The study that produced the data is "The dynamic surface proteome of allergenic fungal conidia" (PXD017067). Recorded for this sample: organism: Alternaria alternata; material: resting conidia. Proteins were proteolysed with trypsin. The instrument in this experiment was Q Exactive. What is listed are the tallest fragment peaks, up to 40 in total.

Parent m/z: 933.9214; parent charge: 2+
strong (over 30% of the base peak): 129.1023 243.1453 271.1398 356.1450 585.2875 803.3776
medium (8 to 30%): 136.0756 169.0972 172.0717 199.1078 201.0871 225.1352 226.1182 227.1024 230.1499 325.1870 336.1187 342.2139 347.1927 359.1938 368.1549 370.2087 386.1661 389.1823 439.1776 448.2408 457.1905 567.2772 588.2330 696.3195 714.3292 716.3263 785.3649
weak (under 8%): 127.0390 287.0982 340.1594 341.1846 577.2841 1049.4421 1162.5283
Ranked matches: {"GGGVVDGYLDMPEETKEA": "99%"}
Modifications: none
Formula: C79H123N19O31S
Error: -3.8 ppm
Explained intensity: 65%
Cleavages seen: 9 of 17
Precursor neutral mass: 1865.828 Da
Order not fixed by the main ion series: D6-Y8, D10-M11, P12-E13, K16-A18
Interpreted peaks: 136.0756 -> immonium Y, 172.0717 -> b3, 201.0871 -> y2-H2O, 243.1453 -> a4, 271.1398 -> b4, 336.1187 -> int DGY, 341.1846 -> int ETK-H2O, 342.2139 -> a5, 347.1927 -> y3, 356.1450 -> int PEE, 359.1938 -> int ETK, 370.2087 -> b5, 448.2408 -> y4, 457.1905 -> int PEET, 577.2841 -> y5, 585.2875 -> int PEETK, 714.3292 -> int PEETKE, 785.3649 -> y7-H2O, 803.3776 -> y7, 1049.4421 -> y9, 1162.5283 -> y10